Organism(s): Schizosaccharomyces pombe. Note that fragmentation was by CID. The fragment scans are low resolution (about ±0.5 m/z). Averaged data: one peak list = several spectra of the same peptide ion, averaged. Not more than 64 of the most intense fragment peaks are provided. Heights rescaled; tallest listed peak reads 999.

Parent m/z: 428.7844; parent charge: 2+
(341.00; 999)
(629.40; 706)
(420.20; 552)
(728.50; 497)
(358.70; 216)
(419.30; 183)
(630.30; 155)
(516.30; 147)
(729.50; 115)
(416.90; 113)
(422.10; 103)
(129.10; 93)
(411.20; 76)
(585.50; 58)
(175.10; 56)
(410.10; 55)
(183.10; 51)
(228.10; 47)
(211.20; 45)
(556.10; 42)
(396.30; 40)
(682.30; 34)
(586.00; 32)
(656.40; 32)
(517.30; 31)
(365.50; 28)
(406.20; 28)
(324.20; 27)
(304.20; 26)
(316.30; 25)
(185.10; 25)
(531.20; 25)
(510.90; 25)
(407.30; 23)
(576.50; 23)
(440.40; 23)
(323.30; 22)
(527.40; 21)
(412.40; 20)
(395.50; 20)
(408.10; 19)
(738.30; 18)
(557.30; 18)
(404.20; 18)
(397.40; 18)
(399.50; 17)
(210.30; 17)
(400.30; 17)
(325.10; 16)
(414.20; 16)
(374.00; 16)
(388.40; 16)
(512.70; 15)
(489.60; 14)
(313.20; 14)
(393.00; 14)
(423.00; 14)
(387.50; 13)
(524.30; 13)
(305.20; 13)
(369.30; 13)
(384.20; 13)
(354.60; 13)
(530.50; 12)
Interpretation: KVLVLER
Match confidence: almost certain
Other contenders: none
Calculated mass: 855.5542 Da
Bond coverage: 6 of 6
Source protein: Squalene epoxidase erg1 (erg1, Q9C1W3)
Protein positions: 30-36
Organism: Schizosaccharomyces pombe
Residues the ladder does not order: none
Matched peaks:
175.10 → y1
211.20 → b2-NH3
228.10 → b2
304.20 → y2
323.30 → b3-H2O
324.20 → b3-NH3
341.00 → b3
420.20 → parent-H2O++
422.10 → b4-H2O
423.00 → b4-H2O M+1
440.40 → b4
516.30 → y4
517.30 → y4 M+1
629.40 → y5
630.30 → y5 M+1
682.30 → b6
728.50 → y6
729.50 → y6 M+1